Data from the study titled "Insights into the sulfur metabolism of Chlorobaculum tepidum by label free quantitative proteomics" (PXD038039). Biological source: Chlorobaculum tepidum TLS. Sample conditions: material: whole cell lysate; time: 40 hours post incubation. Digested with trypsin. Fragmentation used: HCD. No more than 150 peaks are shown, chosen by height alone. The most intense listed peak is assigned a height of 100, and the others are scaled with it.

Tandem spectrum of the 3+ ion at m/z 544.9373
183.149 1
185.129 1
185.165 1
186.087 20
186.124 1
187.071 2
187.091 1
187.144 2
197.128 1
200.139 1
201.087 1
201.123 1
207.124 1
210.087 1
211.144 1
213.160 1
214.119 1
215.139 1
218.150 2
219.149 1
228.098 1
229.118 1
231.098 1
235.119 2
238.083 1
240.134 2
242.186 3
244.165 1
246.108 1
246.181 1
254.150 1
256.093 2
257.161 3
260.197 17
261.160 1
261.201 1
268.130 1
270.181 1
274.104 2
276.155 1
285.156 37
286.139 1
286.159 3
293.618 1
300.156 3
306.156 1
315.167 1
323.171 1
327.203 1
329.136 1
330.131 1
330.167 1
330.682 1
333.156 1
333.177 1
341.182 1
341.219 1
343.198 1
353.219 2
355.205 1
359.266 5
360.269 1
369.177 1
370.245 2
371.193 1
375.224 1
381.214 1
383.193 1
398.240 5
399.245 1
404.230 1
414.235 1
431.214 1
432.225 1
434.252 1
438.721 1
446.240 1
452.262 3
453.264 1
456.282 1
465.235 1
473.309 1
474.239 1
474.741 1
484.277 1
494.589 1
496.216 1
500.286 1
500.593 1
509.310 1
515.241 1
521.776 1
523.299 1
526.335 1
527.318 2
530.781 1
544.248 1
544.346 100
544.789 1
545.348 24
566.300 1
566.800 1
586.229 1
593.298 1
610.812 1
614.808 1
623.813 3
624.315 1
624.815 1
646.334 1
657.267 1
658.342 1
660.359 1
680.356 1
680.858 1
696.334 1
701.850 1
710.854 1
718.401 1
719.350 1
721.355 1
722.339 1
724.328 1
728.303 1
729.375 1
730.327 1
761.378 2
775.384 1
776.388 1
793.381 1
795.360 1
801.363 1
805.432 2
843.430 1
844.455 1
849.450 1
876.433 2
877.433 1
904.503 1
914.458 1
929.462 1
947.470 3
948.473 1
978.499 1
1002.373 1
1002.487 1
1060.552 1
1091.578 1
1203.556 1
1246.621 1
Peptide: DGTIDAIATDHAPHAK (near certain, 99%)
Modified residues: none; Molecular formula: C69H109N21O25; Monoisotopic mass: 1631.7903 Da; Precursor mass error: -0.2 ppm; Share of listed intensity explained: 11%; Bonds covered: 11 of 15; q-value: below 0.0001; From protein: Dihydroorotase (pyrC, Q8KDK5); Position in protein: 312-327; Organism: Chlorobaculum tepidum; Precursor neutral mass: 1631.790 Da; Residues whose order the peaks leave open: D1-T3, P13-H14, A15-K16
Assigned peaks: 200.139 y2-H2O+, 201.123 y2-NH3+, 218.150 y2+, 246.108 a3+, 256.093 b3-H2O+, 274.104 b3+, 330.682 y6++, 369.177 b4-H2O+, 434.252 y4-H2O+, 438.721 y8++, 452.262 y4+, 453.264 y4+ iso1, 465.235 y9-H2O++, 474.239 y9++, 474.741 y9++ iso1, 521.776 y10-H2O++, 523.299 y5+, 530.781 y10++, 566.300 y11++, 566.800 y11++ iso1, 614.808 y12-H2O++, 623.813 y12++, 624.315 y12++ iso1, 624.815 y12++ iso2, 660.359 y6+, 680.356 y13++, 680.858 y13++ iso1, 775.384 y7+, 776.388 y7+ iso1, 876.433 y8+, 877.433 y8+ iso1, 929.462 y9-H2O+, 947.470 y9+, 948.473 y9+ iso1, 1060.552 y10+, 1246.621 y12+
Probable second peptide in the scan: LTEAEIEKMKEDAK, charge 3, m/z 545.62; its peaks: 215.139 b2+, 333.177 y3+, 721.355 y6+, 849.450 y7+, 978.499 y8+, 1091.578 y9+